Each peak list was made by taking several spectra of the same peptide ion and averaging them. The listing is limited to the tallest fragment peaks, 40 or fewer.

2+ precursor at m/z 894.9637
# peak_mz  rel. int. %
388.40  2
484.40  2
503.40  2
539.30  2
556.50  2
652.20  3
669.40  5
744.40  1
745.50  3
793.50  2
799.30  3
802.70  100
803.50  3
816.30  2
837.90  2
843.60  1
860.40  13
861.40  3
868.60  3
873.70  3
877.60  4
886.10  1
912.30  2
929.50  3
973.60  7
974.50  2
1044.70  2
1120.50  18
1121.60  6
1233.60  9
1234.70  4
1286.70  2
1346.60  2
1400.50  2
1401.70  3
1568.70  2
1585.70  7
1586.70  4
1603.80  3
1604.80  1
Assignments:
y14++: 802.70
y10+: 1120.50
y8+: 860.40
y11+: 1233.60
y9+: 973.60
y10+ M+1: 1121.60
b6+: 669.40
y11+ M+1: 1234.70
b6-NH3+: 652.20
b7-NH3+: 799.30
y7+: 745.50
b12+: 1401.70
y14+: 1603.80
b8+: 929.50
y8+ M+1: 861.40
y9+ M+1: 974.50
y4+: 388.40
b14-NH3+: 1568.70
y5+: 503.40
y12+: 1346.60
b8-NH3+: 912.30
b7+: 816.30
b11+: 1286.70
b5-NH3+: 539.30
y14+ M+1: 1604.80
Candidate: NAPC[+57.0215]IIFIDEIDAIGK - firm
Modified residues: carbamidomethylation on C4 | Formula: C80H129N19O25S | Calculated monoisotopic mass: 1787.9128 Da | Organism: Schizosaccharomyces pombe | Stretches of unproven order: N1-A2, P3-C4, E10-I11, A13-K16

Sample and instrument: Species sampled: Schizosaccharomyces pombe. Fragmentation type: CID. Fragments were measured at unit resolution, so match them within 0.5 m/z.